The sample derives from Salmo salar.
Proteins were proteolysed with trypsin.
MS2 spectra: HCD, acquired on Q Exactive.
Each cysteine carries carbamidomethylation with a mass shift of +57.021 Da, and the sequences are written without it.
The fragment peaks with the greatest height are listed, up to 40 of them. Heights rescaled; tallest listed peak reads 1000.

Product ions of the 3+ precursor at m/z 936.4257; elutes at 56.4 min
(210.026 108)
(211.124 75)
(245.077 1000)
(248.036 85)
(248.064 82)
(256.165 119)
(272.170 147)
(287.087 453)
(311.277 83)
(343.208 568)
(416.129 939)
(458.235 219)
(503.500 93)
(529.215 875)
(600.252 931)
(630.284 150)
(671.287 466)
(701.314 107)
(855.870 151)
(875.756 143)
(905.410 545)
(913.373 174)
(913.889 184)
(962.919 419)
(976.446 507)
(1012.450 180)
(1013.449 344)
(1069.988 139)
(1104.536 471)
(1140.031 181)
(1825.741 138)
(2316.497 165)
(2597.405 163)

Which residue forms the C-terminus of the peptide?
Arginine, i.e. R.

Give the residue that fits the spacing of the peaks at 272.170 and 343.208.
The gap is 71.038, which matches alanine (A), residue mass 71.037.

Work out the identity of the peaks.
DE internal at 245.077; IAA internal at 256.165; y2 at 272.170; b2 at 287.087; y3 at 343.208; b3 at 416.129; y4 at 458.235; b4 at 529.215; b5 at 600.252; y6 at 630.284; b6 at 671.287; y7 at 701.314; y17 2+ at 855.870; y9 at 905.410; y19 2+ at 962.919; y10 at 976.446; y20 2+ at 1012.450; y11 at 1104.536; y23 2+ at 1140.031; y18 at 1825.741

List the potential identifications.
(ac)-EDEIAALVVDNGSGMCKAGFAGDDAPR
P(correct): 0.99

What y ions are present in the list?
y2, y3, y4, y6, y7, y9, y10, y11, y17, y18, y19, y20 and y23.

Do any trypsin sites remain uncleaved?
1 missed: after K17.

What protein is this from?
Actin, cytoplasmic 1 (actb, O42161), residues 2 to 28 (shared; other genes: 1).